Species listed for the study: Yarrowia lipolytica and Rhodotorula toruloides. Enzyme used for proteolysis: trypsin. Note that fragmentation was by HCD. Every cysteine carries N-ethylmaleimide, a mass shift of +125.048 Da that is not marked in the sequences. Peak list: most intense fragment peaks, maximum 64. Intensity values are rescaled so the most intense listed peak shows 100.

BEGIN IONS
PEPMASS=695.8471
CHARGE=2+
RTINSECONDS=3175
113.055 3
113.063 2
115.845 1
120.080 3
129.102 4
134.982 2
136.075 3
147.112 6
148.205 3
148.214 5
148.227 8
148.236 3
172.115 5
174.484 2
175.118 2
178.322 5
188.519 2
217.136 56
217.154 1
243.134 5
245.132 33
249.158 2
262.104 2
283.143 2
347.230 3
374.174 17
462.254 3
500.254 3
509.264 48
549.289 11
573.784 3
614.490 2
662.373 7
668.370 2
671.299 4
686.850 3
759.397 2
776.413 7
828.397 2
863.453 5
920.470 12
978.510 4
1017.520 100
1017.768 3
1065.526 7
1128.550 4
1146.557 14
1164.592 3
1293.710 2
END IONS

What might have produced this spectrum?
MLEPGSNISDSLK
Estimated probability: 99%

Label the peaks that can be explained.
| m/z | ion |
|---|---|
| 147.112 | y1 |
| 347.230 | y3 |
| 462.254 | y4 |
| 549.289 | y5 |
| 662.373 | y6 |
| 776.413 | y7 |
| 863.453 | y8 |
| 920.470 | y9 |
| 1017.520 | y10 |
| 509.264 | y10^2 |
| 1146.557 | y11 |
| 573.784 | y11^2 |
| 245.132 | b2 |
| 374.174 | b3 |
| 129.102 | y1-18 |
| 759.397 | y7-17 |
| 500.254 | y10-18^2 |
| 1128.550 | y11-18 |
| 217.136 | a2 |
| 686.850 | parent-18^2 |
| 243.134 | internal-LE |

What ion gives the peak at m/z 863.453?
The annotation at m/z 863.453 is y8, which stands for the last 8 residues (SNISDSLK), charge 1+.

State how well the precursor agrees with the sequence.
theoretical_mz=695.8478; error=-1.0 ppm.

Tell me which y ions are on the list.
y1, y3, y4, y5, y6, y7, y8, y9, y10 and y11.

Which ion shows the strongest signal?
m/z 1017.520 is identified as y10, representing the last 10 residues (PGSNISDSLK), charge 1+.